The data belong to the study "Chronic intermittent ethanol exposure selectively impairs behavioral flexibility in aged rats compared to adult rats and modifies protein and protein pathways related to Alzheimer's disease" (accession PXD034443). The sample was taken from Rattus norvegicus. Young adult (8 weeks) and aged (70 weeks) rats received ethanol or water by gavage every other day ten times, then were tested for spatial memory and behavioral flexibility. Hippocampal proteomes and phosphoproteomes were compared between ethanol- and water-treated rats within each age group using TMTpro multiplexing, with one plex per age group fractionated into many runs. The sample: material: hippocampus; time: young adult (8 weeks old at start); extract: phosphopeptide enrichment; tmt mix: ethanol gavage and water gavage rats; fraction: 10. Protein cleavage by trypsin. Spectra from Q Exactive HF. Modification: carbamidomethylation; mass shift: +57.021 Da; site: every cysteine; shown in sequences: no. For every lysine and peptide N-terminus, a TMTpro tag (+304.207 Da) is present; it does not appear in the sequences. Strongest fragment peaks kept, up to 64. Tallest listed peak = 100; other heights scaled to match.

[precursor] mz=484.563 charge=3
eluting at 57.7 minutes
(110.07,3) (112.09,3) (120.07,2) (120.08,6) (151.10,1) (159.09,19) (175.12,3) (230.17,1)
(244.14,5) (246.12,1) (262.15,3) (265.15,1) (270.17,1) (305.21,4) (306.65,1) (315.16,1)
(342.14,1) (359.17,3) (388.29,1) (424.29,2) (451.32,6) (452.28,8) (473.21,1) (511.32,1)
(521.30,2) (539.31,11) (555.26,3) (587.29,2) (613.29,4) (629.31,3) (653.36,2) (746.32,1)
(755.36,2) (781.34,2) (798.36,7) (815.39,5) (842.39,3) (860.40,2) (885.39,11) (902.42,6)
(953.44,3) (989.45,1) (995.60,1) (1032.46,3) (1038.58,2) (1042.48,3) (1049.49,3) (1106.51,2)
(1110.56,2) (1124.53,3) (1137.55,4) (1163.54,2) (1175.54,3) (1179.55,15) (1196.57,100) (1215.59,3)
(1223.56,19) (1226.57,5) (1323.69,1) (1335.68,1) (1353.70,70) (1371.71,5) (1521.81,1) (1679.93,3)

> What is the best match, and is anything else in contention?
* FSWGGRDS(+79.97)R [firm]

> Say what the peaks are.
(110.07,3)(unknown) (112.09,3)(R-NH3 immonium) (120.07,2)(unknown) (120.08,6)(F immonium) (151.10,1)(unknown) (159.09,19)(W immonium) (175.12,3)(y1) (230.17,1)(unknown)
(244.14,5)(y2-H3PO4) (246.12,1)(unknown) (262.15,3)(unknown) (265.15,1)(unknown) (270.17,1)(unknown) (305.21,4)(intact tag) (306.65,1)(unknown) (315.16,1)(y6-H3PO4^2)
(342.14,1)(unknown) (359.17,3)(y3-H3PO4) (388.29,1)(unknown) (424.29,2)(a1) (451.32,6)(unknown) (452.28,8)(b1) (473.21,1)(unknown) (511.32,1)(a2)
(521.30,2)(b2-H2O) (539.31,11)(b2) (555.26,3)(unknown) (587.29,2)(unknown) (613.29,4)(unknown) (629.31,3)(y6-H3PO4) (653.36,2)(unknown) (746.32,1)(unknown)
(755.36,2)(unknown) (781.34,2)(unknown) (798.36,7)(unknown) (815.39,5)(y7-H3PO4) (842.39,3)(unknown) (860.40,2)(unknown) (885.39,11)(unknown) (902.42,6)(y8-H3PO4)
(953.44,3)(unknown) (989.45,1)(unknown) (995.60,1)(unknown) (1032.46,3)(unknown) (1038.58,2)(unknown) (1042.48,3)(unknown) (1049.49,3)(unknown) (1106.51,2)(unknown)
(1110.56,2)(b7) (1124.53,3)(unknown) (1137.55,4)(unknown) (1163.54,2)(unknown) (1175.54,3)(unknown) (1179.55,15)(unknown) (1196.57,100)(unknown) (1215.59,3)(unknown)
(1223.56,19)(unknown) (1226.57,5)(unknown) (1323.69,1)(unknown) (1335.68,1)(unknown) (1353.70,70)(unknown) (1371.71,5)(unknown) (1521.81,1)(unknown) (1679.93,3)(unknown)

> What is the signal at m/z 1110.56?
m/z 1110.56 is identified as b7, representing the first 7 residues (FSWGGRD), charge 1+.

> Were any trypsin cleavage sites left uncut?
1 found, after R6.